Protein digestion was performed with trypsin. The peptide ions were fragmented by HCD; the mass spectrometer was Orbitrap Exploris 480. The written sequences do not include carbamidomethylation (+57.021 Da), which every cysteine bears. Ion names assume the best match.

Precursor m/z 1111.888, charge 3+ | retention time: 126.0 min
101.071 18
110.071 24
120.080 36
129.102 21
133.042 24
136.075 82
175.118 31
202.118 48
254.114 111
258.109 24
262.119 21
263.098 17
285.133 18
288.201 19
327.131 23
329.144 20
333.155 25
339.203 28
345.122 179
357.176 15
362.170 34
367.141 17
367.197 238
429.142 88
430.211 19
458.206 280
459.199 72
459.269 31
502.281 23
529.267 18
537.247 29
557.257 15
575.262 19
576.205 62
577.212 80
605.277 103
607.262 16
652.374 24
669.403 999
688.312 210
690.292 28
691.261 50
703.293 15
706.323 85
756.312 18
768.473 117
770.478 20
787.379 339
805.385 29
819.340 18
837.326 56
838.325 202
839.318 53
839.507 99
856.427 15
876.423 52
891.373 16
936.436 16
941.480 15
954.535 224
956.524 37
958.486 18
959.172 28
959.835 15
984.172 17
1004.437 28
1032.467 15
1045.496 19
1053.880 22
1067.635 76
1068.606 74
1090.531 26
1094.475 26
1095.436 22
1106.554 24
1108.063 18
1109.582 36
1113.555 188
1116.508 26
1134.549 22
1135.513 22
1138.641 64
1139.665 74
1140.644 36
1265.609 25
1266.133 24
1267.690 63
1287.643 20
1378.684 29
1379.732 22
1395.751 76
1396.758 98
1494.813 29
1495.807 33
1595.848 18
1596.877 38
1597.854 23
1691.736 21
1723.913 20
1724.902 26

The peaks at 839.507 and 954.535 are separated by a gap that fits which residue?
The two peaks differ by 115.028; this matches aspartate (D), residue mass 115.027.

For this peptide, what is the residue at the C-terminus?
R, that is, arginine.

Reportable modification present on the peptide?
Yes. The peptide carries the following: acetylation on the N-terminus.

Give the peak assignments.
175.118 → y1 +R
288.201 → y2 +I
459.269 → y4 +GN
669.403 → y6 +PL
768.473 → y7 +V
839.507 → y8 +A
954.535 → y9 +D
1067.635 → y10 +I
1138.641 → y11 +A
1267.690 → y12 +E
1395.751 → y13 +Q
1494.813 → y14 +V
1595.848 → y15 +T
1723.913 → y16 +Q
1108.063 → y21++
345.122 → b3 +(+42.01)-AAC
458.206 → b4 +I
605.277 → b5 +F
706.323 → b6 +T
805.385 → b7 +V
876.423 → b8 +A
652.374 → y6-NH3
688.312 → b6-H2O
787.379 → b7-H2O
430.211 → a4
258.109 → int QE
329.144 → int QEA
357.176 → int VQE
101.071 → imm(Q)
120.080 → imm(F)
133.042 → imm(C(cam))
1396.758 → y13 isotope
1495.807 → y14 isotope
1724.902 → y16 isotope

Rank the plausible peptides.
1) (+42.01)-AACIFTVAQDGTADFQTVQEAIDAVPLGNIR	near certain

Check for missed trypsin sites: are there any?
None present.

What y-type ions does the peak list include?
y1, y2, y4, y6, y7, y8, y9, y10, y11, y12, y13, y14, y15, y16 and y21.